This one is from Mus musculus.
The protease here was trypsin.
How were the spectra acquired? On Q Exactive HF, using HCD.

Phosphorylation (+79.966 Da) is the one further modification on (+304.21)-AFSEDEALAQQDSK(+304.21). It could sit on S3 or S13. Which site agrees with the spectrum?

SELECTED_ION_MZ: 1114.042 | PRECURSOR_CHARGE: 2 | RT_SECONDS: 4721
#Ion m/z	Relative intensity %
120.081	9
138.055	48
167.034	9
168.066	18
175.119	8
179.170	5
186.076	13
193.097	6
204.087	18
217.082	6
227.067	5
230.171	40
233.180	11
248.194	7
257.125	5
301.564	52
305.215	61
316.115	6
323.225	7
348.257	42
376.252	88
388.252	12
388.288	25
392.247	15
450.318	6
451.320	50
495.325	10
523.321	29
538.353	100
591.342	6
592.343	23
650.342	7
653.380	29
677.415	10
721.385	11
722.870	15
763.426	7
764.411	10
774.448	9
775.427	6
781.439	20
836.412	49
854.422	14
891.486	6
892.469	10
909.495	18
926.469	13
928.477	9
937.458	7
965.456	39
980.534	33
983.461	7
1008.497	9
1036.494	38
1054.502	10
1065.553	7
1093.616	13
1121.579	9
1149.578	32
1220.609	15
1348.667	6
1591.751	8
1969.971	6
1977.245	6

The assignment to S3 agrees with y2 at 538.353, y3 at 653.380 and y6 at 980.534, while the assignment to S13 does not. Site = S3; peptide = (+304.21)-AFS(+79.97)EDEALAQQDSK(+304.21).

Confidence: near certain
Assigned peaks: {"538.353": "y2", "376.252": "b1", "305.215": "cleaved tag", "451.320": "y1", "836.412": "b5-H3PO4", "348.257": "a1", "965.456": "b6-H3PO4", "1036.494": "b7-H3PO4", "980.534": "y6", "1149.578": "b8-H3PO4", "523.321": "b2", "653.380": "y3", "592.343": "b3-H3PO4", "781.439": "y4", "909.495": "y5", "1220.609": "b9-H3PO4", "1093.616": "y7", "721.385": "b4-H3PO4", "495.325": "a2", "764.411": "y4-NH3", "892.469": "y5-NH3", "120.081": "Imm-F", "1591.751": "b12-H3PO4", "763.426": "y4-H2O", "891.486": "y5-H2O", "1348.667": "b10-H3PO4", "316.115": "internal-DEA", "257.125": "internal-QQ"}